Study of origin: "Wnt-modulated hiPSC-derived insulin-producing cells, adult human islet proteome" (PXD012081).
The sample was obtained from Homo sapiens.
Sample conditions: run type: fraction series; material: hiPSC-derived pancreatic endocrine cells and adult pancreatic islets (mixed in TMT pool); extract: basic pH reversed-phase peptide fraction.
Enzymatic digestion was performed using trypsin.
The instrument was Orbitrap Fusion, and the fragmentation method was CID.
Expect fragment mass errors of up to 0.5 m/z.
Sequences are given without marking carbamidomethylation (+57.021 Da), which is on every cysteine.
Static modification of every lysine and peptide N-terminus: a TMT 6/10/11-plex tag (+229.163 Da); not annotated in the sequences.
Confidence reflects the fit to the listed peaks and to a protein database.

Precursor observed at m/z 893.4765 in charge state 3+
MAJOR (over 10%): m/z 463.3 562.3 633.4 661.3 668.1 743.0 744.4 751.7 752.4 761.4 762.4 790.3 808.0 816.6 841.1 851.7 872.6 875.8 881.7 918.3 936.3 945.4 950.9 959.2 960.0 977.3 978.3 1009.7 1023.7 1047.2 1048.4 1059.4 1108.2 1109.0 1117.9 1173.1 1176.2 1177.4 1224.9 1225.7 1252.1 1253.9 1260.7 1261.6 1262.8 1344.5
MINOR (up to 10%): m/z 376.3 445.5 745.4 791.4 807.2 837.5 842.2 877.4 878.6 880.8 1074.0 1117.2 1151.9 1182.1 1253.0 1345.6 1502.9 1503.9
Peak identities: 376.3: y1; 463.3: y2; 562.3: y3; 633.4: y4; 761.4: y5; 977.3: y7; 668.1: y8++; 1502.9: y10; 752.4: y10++; 816.6: y11++; 880.8: y12++; 945.4: y13++; 1009.7: y14++; 1074.0: y15++; 1117.9: y16++; 1182.1: y17++; 661.3: b4; 790.3: b5; 918.3: b6; 1176.2: b8; 1344.5: b10; 851.7: b11++; 959.2: b13++; 1023.7: b14++; 1059.4: b15++; 1109.0: b16++; 1151.9: b17++; 744.4: y5-NH3; 743.0: y10-H2O++; 745.4: y5-NH3 M+1; 762.4: y5 M+1; 791.4: b5 M+1; 978.3: y7 M+1; 1345.6: b10 M+1; 1503.9: y10 M+1
Match: SQSEEQEEPAKTDQAVSK - almost certain, 99%
PTMs: only the fixed ones | Formula: C104[13C]12H191N26[15N]3O42 | Error: +2.3 ppm | Matched intensity: 52% | Source protein: Calcium-independent phospholipase A2-gamma (PNPLA8, Q9NP80) | Protein positions: 319-336 | Species: Homo sapiens | Observed mass: 2677.408 Da